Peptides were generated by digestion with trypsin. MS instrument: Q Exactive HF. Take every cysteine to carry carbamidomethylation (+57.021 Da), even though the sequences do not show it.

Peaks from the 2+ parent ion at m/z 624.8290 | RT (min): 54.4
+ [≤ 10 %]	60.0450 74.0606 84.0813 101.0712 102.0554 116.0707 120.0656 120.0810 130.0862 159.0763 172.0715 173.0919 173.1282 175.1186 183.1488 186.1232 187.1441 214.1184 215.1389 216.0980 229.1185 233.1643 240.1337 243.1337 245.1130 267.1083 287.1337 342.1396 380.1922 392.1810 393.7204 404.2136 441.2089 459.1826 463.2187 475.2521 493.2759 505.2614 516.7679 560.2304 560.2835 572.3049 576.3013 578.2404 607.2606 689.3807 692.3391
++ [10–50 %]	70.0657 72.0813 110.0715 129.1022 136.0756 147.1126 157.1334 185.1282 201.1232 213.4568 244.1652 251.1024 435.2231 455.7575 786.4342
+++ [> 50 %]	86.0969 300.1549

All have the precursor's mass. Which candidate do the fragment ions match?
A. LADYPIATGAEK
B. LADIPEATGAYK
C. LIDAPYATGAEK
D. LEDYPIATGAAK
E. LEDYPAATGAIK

Which one? A, LADYPIATGAEK. b and y ion matches: 11 for A, 4 for B, 4 for C, 2 for D and 2 for E.

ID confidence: 99%
Fragment ions:
y1 147.1126
y4 404.2136
y5 505.2614
y6 576.3013
y7 689.3807
y8 786.4342
y8(2+) 393.7204
y9(2+) 475.2521
b2 185.1282
b3 300.1549
b4 463.2187
y1-18 129.1022
y1-17 130.0862
a2 157.1334
a4 435.2231
internal TG 159.0763
internal AT 173.0919
P immonium 70.0657
T immonium 74.0606
K-17 immonium 84.0813
L/I immonium 86.0969
E immonium 102.0554
Y immonium 136.0756